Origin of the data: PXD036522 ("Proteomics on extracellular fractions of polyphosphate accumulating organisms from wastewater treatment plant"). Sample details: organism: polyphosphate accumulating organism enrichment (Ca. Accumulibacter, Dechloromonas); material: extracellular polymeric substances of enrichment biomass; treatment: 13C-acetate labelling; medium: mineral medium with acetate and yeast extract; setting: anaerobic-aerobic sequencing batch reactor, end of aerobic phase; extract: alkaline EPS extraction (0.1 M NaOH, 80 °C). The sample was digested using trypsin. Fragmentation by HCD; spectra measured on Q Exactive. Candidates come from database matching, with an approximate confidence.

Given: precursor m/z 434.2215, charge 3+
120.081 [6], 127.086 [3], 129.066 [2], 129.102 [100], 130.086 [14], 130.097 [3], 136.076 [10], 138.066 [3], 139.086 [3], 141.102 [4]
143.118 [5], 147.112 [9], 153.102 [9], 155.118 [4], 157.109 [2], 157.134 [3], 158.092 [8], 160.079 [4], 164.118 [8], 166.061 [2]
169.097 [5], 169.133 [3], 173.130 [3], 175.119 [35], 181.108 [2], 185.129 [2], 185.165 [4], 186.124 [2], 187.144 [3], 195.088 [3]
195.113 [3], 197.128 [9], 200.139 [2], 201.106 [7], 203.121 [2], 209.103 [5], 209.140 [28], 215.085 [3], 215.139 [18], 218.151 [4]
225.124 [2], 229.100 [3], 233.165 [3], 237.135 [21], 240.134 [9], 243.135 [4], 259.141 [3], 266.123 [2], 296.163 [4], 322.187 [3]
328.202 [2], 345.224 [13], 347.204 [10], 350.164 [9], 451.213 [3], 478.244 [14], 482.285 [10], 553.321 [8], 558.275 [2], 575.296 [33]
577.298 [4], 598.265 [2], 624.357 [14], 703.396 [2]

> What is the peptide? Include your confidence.
HVMTEKPMATR 99%

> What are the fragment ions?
{"175.119": "y1", "347.204": "y3", "478.244": "y4", "575.296": "y5", "703.396": "y6", "237.135": "b2", "598.265": "b5", "157.109": "y1-H2O", "158.092": "y1-NH3", "259.141": "y2-NH3", "558.275": "y5-NH3", "350.164": "b3-H2O", "451.213": "b4-H2O", "209.140": "a2"}

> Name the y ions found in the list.
y1, y3, y4, y5 and y6.

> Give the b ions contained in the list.
b2 and b5.